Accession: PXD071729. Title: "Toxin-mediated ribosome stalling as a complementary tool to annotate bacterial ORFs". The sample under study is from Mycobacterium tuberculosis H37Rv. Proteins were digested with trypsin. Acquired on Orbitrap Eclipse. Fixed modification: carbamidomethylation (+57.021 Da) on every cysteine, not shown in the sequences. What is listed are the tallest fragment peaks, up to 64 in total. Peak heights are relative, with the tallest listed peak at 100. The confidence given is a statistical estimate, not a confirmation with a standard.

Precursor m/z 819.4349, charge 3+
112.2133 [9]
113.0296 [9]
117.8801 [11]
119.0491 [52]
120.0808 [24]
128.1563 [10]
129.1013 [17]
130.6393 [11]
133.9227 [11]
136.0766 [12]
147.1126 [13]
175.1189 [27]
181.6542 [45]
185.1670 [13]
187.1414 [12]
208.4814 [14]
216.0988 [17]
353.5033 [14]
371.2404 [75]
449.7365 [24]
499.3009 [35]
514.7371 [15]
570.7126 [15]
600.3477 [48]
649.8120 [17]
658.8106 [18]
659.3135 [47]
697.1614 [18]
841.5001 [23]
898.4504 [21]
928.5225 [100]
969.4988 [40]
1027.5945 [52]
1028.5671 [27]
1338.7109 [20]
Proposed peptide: DGKPVTSAAAAMDTLVSQLTQPVR
Match confidence: strong, 90%
Competing matches: none
Chemical formula: C104H178N30O36S | Error: +3.6 ppm | Bond coverage: 10 of 23 | Source protein: Malonyl CoA-acyl carrier protein transacylase (fabD, P9WNG5) | Residues whose order the peaks leave open: D1-A10, M12-T14, Q18-L19, P22-V23
Annotated peaks: 175.1189 is y1 | 216.0988 is int SQ | 371.2404 is y3 | 449.7365 is b10(2+) | 499.3009 is y4 | 600.3477 is y5 | 649.8120 is b14-H2O(2+) | 658.8106 is b14(2+) | 841.5001 is y7 | 898.4504 is b10 | 928.5225 is y8 | 969.4988 is b11 | 1027.5945 is y9